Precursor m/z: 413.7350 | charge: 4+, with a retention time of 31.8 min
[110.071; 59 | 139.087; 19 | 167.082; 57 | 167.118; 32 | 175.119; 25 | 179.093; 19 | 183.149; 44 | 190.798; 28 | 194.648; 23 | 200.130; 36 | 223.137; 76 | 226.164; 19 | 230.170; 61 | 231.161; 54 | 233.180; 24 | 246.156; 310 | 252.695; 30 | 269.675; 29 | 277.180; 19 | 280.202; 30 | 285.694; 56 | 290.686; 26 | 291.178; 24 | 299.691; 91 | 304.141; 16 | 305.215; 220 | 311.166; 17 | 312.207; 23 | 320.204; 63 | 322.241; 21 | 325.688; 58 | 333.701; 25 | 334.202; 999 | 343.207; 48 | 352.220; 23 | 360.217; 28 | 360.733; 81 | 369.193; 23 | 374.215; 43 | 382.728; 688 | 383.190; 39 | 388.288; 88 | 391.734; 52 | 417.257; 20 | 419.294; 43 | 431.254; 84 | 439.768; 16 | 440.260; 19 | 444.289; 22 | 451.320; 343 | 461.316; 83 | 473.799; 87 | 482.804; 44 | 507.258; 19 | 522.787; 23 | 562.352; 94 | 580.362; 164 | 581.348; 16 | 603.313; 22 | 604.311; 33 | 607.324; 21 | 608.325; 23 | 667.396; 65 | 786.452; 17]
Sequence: [TMTpro]-RHS[Phospho]PPIEK[TMTpro], confident, 99%
Mods: a TMTpro tag on the N-terminus, phosphorylation on S3 and a TMTpro tag on K8; Formula: C58[13C]14H121N16[15N]4O21P; Theoretical neutral mass: 1650.9104 Da; Share of listed intensity explained: 62%; Cleavages seen: 5 of 7; Protein: mRNA-decapping enzyme 1B (DCP1B, Q8IZD4); Residues: 281-288
Labelled peaks:
[110.071; 59 (imm(H)) | 139.087; 19 (unknown) | 167.082; 57 (unknown) | 167.118; 32 (unknown) | 175.119; 25 (unknown) | 179.093; 19 (unknown) | 183.149; 44 (unknown) | 190.798; 28 (unknown) | 194.648; 23 (unknown) | 200.130; 36 (b_2+++) | 223.137; 76 (unknown) | 226.164; 19 (y_1++) | 230.170; 61 (unknown) | 231.161; 54 (b_1++) | 233.180; 24 (unknown) | 246.156; 310 (unknown) | 252.695; 30 (unknown) | 269.675; 29 (unknown) | 277.180; 19 (unknown) | 280.202; 30 (unknown) | 285.694; 56 (unknown) | 290.686; 26 (y_2++) | 291.178; 24 (b_2-NH3++) | 299.691; 91 (b_2++) | 304.141; 16 (unknown) | 305.215; 220 (whole tag) | 311.166; 17 (unknown) | 312.207; 23 (unknown) | 320.204; 63 (unknown) | 322.241; 21 (unknown) | 325.688; 58 (unknown) | 333.701; 25 (unknown) | 334.202; 999 (b_3-H3PO4++) | 343.207; 48 (unknown) | 352.220; 23 (unknown) | 360.217; 28 (unknown) | 360.733; 81 (unknown) | 369.193; 23 (unknown) | 374.215; 43 (unknown) | 382.728; 688 (b_4-H3PO4++) | 383.190; 39 (b_3++) | 388.288; 88 (unknown) | 391.734; 52 (unknown) | 417.257; 20 (unknown) | 419.294; 43 (unknown) | 431.254; 84 (b_5-H3PO4++) | 439.768; 16 (unknown) | 440.260; 19 (unknown) | 444.289; 22 (unknown) | 451.320; 343 (y_1) | 461.316; 83 (b_1) | 473.799; 87 (unknown) | 482.804; 44 (unknown) | 507.258; 19 (unknown) | 522.787; 23 (unknown) | 562.352; 94 (y_2-H2O) | 580.362; 164 (y_2) | 581.348; 16 (b_2-NH3) | 603.313; 22 (unknown) | 604.311; 33 (unknown) | 607.324; 21 (unknown) | 608.325; 23 (unknown) | 667.396; 65 (b_3-H3PO4) | 786.452; 17 (unknown)]

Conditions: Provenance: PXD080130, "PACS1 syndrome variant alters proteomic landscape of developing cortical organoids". The sample comes from Homo sapiens. Sample conditions: material: cortical organoids. Protein cleavage by trypsin. Acquisition: HCD on Orbitrap Fusion Lumos.